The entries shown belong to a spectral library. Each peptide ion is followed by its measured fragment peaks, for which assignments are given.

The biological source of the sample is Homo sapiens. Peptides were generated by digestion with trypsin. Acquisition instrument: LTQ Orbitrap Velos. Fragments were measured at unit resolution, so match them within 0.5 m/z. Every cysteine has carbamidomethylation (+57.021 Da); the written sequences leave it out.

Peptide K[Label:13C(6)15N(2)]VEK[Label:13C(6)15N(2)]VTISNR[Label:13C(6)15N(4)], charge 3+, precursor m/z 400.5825
	137.02=4
	187.08=3
	190.14=2
	201.10=1
	214.91=4
	218.10=1
	239.06=1
	248.13=1
	250.25=1
	277.57=2
	282.75=4
	286.55=2
	291.70=6
	300.65=6
	328.24=5
	379.61=5
	383.05=6
	384.86=12
	386.13=25 [y3]
	388.58=52
	389.53=5
	391.40=6
	394.40=100 [precursor-18(3+)]
	450.44=2
	473.83=8
	480.32=4
	482.87=19 [y8(2+)]
	499.28=14 [y4]
	500.30=3 [y4 isotope]
	501.32=4 [b4]
	523.45=5
	532.37=58 [y9(2+)]
	537.63=1
	564.31=1
	582.36=4
	599.46=1
	600.31=15 [y5 or b5]
	601.36=4
	699.35=3 [y6]
Match confidence: very high, 99%

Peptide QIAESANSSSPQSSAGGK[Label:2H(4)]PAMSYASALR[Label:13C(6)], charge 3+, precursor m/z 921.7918
	424.18=5 [b4-18]
	425.14=6 [b4-17]
	494.16=4
	512.19=4 [b5-17]
	536.89=7
	565.17=9
	600.24=3 [b6]
	602.89=6 [y11(2+)]
	631.52=4 [y12(2+)]
	659.60=7
	660.40=8
	687.36=6
	695.40=11 [y14(2+)]
	696.29=7
	697.29=5
	714.26=4 [b7]
	717.31=8
	738.91=8 [y15(2+)]
	769.24=6
	773.34=6
	774.69=7
	782.28=7 [y16(2+)]
	783.12=10
	784.26=15 [b8-17]
	785.35=6 [b8-17 isotope]
	835.63=12 [y26-18(3+)]
	841.29=11
	886.85=13
	894.78=37 [y18(2+) or b19(2+)]
	895.56=42
	903.76=28
	904.58=36 [y8]
	910.06=90
	910.82=29
	939.07=31
	957.24=11
	982.08=54 [y20(2+)]
	982.98=17
	1016.65=5 [y21-18(2+)]
	1025.58=62 [y21(2+)]
	1026.52=20
	1072.43=54 [y10 or b11]
	1073.54=40
	1074.54=21
	1082.27=48 [y22(2+)]
	1083.06=64
	1083.98=10
	1118.10=47 [y23(2+)]
	1152.80=9 [y24-18(2+)]
	1153.66=11
	1161.61=82 [y24(2+)]
	1162.55=33
	1225.83=19 [y25(2+)]
	1226.62=35
	1227.42=5
	1252.74=6 [y26-18(2+)]
	1253.66=8
	1261.65=100 [y12]
	1262.60=50 [y12 isotope]
	1263.57=4
	1318.57=4
	1427.47=4
	1541.51=4
	1542.50=3
Match confidence: very high, 99%

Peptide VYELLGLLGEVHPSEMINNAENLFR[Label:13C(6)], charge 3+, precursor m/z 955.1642
	555.36=2 [y4]
	618.24=4 [b5]
	630.53=2
	653.61=2
	675.40=3 [b6]
	684.48=2 [y5]
	727.38=3
	754.47=3 [b14(2+)]
	765.61=5
	766.54=5
	767.49=4
	770.69=6 [y13(2+)]
	771.50=4
	788.43=9 [b7]
	822.61=5
	823.58=5
	830.54=5
	839.25=12 [y14(2+)]
	840.19=7
	873.43=9 [a8]
	888.87=12 [y15(2+)]
	901.55=22 [b8]
	922.80=13
	933.45=13
	937.54=21
	943.15=13
	982.04=100 [y17(2+)]
	983.22=11
	991.82=9
	1002.82=10
	1003.67=23
	1004.59=10
	1034.69=7
	1038.64=34 [y18(2+)]
	1048.79=8
	1094.77=11 [y19(2+)]
	1095.57=9
	1103.76=11
	1114.67=8 [y20-18(2+)]
	1123.68=63 [y20(2+)]
	1134.71=11
	1153.81=11
	1154.76=13
	1176.81=19
	1177.66=10
	1180.13=22 [y21(2+)]
	1225.74=7
	1232.69=7
	1236.78=10 [y22(2+)]
	1254.76=13
	1255.71=7
	1262.16=12
	1268.68=7 [b23(2+)]
	1300.92=8 [y23(2+)]
	1301.65=7
	1309.34=5
	1318.38=14
	1319.31=16
	1323.66=4 [b12]
	1341.83=5
	1342.59=5
	1540.63=11 [y13]
	1541.63=4 [y13 isotope]
	1544.66=2
Match confidence: very high, 99%